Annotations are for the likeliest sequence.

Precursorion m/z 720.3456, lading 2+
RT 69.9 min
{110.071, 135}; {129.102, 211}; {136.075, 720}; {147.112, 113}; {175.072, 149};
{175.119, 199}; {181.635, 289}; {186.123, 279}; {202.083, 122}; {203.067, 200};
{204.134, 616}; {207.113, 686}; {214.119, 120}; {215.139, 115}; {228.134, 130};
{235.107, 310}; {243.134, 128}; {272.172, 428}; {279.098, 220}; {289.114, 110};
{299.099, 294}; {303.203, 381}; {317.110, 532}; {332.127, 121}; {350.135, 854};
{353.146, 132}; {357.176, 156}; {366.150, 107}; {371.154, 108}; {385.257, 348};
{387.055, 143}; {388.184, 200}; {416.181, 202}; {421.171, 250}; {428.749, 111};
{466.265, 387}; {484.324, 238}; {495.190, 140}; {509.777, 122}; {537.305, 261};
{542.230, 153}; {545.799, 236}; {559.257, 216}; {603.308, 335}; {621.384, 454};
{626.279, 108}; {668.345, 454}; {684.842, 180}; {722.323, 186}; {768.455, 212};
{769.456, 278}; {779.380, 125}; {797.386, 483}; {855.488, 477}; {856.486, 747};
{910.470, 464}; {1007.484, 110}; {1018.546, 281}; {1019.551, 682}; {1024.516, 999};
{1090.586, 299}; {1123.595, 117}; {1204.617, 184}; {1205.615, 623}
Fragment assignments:
m/z 129.102: y1-H2O
m/z 136.075: immonium Y
m/z 147.112: y1
m/z 175.072: a2
m/z 186.123: y2-H2O
m/z 203.067: b2
m/z 204.134: y2
m/z 289.114: a3
m/z 299.099: b3-H2O
m/z 303.203: y3
m/z 317.110: b3
m/z 332.127: int. EMA
m/z 357.176: int. NLE
m/z 366.150: int. MAY
m/z 388.184: a4
m/z 416.181: b4
m/z 466.265: y4
m/z 495.190: int. EMAY
m/z 537.305: y5
m/z 626.279: b6-NH3
m/z 668.345: y6
m/z 779.380: y7-H2O
m/z 797.386: y7
m/z 910.470: y8
m/z 1007.484: y9-NH3
m/z 1024.516: y9
m/z 1123.595: y10
Best hit: DSNVNLEMAYVGK, probability 99%
PTMs: none
Formula: C61H98N16O22S
Monoisotopic mass: 1438.6762 Da
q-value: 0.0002
Residues whose order the peaks leave open: D1-S2

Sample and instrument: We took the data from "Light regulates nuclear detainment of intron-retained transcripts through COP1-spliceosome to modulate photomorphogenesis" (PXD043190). The sample was obtained from Arabidopsis thaliana. Proteolysis: trypsin. Fragmentation by HCD; spectra measured on Orbitrap Fusion.